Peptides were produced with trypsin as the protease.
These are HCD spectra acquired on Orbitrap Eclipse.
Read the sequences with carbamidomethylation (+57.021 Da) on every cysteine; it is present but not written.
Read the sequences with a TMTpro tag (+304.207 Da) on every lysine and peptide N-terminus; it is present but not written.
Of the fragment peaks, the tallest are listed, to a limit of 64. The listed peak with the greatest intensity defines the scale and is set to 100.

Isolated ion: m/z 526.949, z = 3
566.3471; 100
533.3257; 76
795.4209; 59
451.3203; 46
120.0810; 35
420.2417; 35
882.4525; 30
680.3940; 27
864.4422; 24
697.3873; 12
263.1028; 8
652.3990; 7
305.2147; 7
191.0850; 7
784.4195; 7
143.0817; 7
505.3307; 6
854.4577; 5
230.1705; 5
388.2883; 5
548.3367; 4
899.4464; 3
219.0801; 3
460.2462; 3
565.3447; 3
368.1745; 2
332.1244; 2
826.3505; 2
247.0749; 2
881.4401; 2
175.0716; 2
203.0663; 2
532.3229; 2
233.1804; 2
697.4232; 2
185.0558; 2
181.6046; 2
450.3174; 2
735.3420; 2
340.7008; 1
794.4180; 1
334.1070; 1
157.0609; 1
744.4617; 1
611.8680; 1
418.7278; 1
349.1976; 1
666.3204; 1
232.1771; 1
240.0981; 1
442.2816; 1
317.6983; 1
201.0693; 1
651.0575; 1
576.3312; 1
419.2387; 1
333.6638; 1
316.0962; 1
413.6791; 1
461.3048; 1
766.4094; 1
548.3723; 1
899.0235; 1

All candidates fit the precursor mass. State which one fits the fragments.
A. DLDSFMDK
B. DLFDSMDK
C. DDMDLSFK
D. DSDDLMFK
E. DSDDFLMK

B fits best. For the b and y ions, the match counts are 7 for A, 11 for B, 3 for C, 2 for D and 2 for E.

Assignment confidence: 99%
Matched peaks: 566.3471 [y2], 533.3257 [b2], 795.4209 [b4], 451.3203 [y1], 120.0810 [imm F], 420.2417 [b1], 882.4525 [b5], 680.3940 [b3], 864.4422 [b5-18], 697.3873 [y3], 263.1028 [int. FD], 652.3990 [a3], 305.2147 [tag ion], 191.0850 [int. SM-28], 784.4195 [y4], 505.3307 [a2], 854.4577 [a5], 548.3367 [y2-18], 899.4464 [y5], 219.0801 [int. SM], 247.0749 [int. MD], 881.4401 [y5-18], 175.0716 [int. DS-28], 203.0663 [int. DS], 185.0558 [int. DS-18], 334.1070 [int. DSM], 349.1976 [y3(2+)], 201.0693 [int. SM-18], 316.0962 [int. DSM-18], 766.4094 [y4-18]